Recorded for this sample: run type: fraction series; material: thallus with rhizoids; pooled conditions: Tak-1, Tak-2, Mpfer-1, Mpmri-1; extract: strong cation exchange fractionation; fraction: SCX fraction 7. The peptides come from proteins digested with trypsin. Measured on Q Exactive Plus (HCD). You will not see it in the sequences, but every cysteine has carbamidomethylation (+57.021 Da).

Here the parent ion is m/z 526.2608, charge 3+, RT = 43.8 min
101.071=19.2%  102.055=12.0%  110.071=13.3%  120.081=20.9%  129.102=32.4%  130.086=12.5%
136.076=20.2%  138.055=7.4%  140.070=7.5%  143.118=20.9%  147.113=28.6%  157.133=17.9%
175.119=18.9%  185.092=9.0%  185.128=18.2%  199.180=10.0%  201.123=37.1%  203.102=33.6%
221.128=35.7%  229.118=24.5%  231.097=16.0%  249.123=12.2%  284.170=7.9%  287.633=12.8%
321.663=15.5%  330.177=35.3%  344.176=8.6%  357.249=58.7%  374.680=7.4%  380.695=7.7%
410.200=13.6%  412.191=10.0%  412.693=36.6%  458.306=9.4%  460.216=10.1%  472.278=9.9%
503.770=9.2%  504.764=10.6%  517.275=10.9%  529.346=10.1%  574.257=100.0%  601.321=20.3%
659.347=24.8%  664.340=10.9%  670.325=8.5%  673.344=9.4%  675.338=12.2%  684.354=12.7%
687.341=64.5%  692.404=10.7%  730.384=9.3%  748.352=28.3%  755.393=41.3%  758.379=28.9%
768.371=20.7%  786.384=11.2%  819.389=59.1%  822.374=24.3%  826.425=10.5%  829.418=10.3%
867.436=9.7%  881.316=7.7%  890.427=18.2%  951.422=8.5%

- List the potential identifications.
  SRSENLAAM[Oxidation]EDPLK, probability 0.99

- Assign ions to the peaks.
  102.055: imm(E)
129.102: y1-H2O
130.086: y1-NH3
147.113: y1
287.633: b5(2+)
344.176: b6(2+)
357.249: y3
374.680: y6(2+)
410.200: y7(2+)
460.216: b4
472.278: y4
574.257: b5
601.321: y5
659.347: a6
684.354: y6-CH4SO
687.341: b6
730.384: a7
748.352: y6
755.393: y7-CH4SO
758.379: b7
819.389: y7
826.425: y8-CH4SO
829.418: b8
890.427: y8

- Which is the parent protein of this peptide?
  ATP-dependent Clp protease proteolytic subunit (AXG93_154s1140, A0A176VID4), residues 295 to 308.

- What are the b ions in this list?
  b4, b5, b6, b7 and b8.

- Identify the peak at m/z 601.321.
  Peak m/z 601.321 -> y5: the last 5 residues (EDPLK), charge 1+.